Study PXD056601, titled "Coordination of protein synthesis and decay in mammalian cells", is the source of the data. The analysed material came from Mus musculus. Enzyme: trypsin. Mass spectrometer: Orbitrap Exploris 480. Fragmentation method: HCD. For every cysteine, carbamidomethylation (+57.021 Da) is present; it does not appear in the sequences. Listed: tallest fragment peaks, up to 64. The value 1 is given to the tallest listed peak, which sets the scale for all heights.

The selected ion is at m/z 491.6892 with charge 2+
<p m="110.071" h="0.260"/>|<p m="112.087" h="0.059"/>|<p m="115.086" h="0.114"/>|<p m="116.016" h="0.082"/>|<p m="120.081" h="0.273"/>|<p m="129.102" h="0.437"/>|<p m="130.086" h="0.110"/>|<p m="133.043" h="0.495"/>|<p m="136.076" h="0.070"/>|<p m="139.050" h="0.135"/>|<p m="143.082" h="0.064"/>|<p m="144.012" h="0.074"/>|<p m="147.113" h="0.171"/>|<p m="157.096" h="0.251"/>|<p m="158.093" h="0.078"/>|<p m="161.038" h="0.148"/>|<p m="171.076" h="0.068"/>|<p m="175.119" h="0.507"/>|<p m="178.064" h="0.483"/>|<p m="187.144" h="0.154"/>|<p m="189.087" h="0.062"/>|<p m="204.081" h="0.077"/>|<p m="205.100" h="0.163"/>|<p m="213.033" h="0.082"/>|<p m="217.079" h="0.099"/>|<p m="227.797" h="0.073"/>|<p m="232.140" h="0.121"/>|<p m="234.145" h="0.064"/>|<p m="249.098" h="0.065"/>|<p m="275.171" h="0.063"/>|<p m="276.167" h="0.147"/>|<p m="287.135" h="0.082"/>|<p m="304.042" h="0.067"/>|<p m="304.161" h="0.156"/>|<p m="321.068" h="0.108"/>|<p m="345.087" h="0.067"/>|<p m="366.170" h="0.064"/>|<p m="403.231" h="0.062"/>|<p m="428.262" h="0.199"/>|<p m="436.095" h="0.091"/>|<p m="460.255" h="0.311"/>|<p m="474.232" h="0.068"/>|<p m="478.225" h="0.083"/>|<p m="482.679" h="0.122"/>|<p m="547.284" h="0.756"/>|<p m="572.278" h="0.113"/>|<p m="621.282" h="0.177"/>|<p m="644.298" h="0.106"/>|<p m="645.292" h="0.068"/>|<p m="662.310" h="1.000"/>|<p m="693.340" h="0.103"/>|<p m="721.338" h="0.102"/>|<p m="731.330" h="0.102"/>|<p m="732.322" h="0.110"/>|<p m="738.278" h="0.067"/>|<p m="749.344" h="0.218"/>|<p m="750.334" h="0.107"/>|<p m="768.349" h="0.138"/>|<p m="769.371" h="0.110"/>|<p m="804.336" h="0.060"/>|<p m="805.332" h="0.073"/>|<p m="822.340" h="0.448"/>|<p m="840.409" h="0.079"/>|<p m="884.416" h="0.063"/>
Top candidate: CCDSGVER
Certainty: 0.99
PTMs: only the fixed ones | Chemical formula: C35H59N13O16S2 | Mass error: -0.6 ppm | Share of listed intensity explained: 49% | Protein: E3 ubiquitin-protein ligase listerin (Ltn1, Q6A009) | Organism: Mus musculus | Observed mass: 981.364 Da | Order taken from the database: none
Marked peaks:
175.119: y1
304.161: y2
403.231: y3
460.255: y4
547.284: y5
662.310: y6
822.340: y7
321.068: b2
436.095: b3
158.093: y1-NH3
287.135: y2-NH3
644.298: y6-H2O
804.336: y7-H2O
133.043: a1
482.679: prec-H2O^2+
129.102: internal-GV-CO
157.096: internal-GV
112.087: Imm-R-NH3